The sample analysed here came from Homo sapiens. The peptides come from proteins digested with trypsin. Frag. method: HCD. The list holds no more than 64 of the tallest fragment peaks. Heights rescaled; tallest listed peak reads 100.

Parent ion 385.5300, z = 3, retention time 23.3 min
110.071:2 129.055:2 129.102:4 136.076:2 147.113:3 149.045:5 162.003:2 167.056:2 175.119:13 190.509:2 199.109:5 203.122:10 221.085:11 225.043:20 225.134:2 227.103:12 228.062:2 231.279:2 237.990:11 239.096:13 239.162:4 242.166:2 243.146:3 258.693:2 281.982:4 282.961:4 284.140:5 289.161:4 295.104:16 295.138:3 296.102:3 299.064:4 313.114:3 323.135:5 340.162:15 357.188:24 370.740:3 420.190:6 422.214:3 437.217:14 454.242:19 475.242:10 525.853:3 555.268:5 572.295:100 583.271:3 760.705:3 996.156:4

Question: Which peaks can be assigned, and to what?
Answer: y1 (175.119), y2 (289.161), y3 (475.242), y4 (572.295), b2 (243.146), b3 (357.188), b4 (454.242), y4-NH3 (555.268), b2-H2O (225.134), b3-NH3 (340.162), b4-NH3 (437.217), internal PE-CO (199.109), internal PE (227.103), internal PW (284.140)

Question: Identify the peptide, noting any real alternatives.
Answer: KNNPEPWNR - 90%